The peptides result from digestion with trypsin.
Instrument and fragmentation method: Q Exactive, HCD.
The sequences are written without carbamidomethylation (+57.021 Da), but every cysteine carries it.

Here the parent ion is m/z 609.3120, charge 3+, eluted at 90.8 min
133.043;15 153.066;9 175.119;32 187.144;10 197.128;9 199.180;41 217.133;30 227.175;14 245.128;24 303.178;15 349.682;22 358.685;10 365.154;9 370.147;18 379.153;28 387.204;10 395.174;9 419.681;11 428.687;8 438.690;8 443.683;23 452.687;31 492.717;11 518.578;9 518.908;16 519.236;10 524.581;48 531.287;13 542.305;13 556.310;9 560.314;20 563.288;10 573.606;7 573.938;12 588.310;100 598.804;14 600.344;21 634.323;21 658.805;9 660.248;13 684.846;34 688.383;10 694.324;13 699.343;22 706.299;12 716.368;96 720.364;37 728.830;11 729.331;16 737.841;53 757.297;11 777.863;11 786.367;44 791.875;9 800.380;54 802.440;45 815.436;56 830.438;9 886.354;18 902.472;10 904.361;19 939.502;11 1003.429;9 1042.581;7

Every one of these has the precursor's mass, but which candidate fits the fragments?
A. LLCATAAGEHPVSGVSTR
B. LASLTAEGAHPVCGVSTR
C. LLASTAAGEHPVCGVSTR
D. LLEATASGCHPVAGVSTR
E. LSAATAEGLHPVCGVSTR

Choose A, LLCATAAGEHPVSGVSTR. Ion matches (b and y): 11 for A, 1 for B, 3 for C, 3 for D and 2 for E.

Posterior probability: 0.99
Peak assignments: y6-H2O at 588.310; y16²⁺ at 800.380; y8 at 802.440; a2 at 199.180; y15²⁺ at 720.364; y14²⁺ at 684.846; y1 at 175.119; y13²⁺ at 634.323; imm C(cam) at 133.043; b2 at 227.175; y12²⁺ at 598.804; y9 at 939.502; b3 at 387.204; y11²⁺ at 563.288